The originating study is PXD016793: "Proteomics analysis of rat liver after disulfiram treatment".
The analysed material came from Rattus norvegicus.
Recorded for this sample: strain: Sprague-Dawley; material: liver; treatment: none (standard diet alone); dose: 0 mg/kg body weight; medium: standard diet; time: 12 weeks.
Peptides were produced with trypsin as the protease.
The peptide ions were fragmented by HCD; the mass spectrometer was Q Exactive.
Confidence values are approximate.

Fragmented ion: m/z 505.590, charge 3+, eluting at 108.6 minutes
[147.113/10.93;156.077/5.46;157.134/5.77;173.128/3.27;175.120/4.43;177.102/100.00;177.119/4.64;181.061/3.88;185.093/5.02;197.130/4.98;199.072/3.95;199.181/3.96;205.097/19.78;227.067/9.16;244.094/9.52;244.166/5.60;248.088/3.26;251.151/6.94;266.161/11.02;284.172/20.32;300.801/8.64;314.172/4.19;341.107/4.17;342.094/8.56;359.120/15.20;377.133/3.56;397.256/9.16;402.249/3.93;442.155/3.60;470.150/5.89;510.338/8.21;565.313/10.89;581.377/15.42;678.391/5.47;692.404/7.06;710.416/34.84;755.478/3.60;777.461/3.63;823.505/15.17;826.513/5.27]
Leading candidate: GFEDDQIEALLHK
P(correct): 99%
Calculated mass: 1513.7413 Da | Backbone bonds with an ion: 8 of 12 | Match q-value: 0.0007 | From protein: Presequence protease, mitochondrial (Pitrm1, A0A0G2K6D5) | Protein positions: 418-430 | Neutral mass: 1513.748 Da | Residues the ladder does not order: G1-F2, E3-Q6
Peaks accounted for:
[147.113/10.93 (y1);156.077/5.46 (none);157.134/5.77 (none);173.128/3.27 (none);175.120/4.43 (none);177.102/100.00 (a2);177.119/4.64 (none);181.061/3.88 (none);185.093/5.02 (none);197.130/4.98 (none);199.072/3.95 (none);199.181/3.96 (none);205.097/19.78 (b2);227.067/9.16 (none);244.094/9.52 (internal DQ);244.166/5.60 (none);248.088/3.26 (none);251.151/6.94 (internal LH);266.161/11.02 (y2-H2O);284.172/20.32 (y2);300.801/8.64 (none);314.172/4.19 (internal IEA);341.107/4.17 (none);342.094/8.56 (none);359.120/15.20 (internal DDQ);377.133/3.56 (none);397.256/9.16 (y3);402.249/3.93 (none);442.155/3.60 (none);470.150/5.89 (none);510.338/8.21 (y4);565.313/10.89 (none);581.377/15.42 (y5);678.391/5.47 (none);692.404/7.06 (y6-H2O);710.416/34.84 (y6);755.478/3.60 (none);777.461/3.63 (none);823.505/15.17 (y7);826.513/5.27 (none)]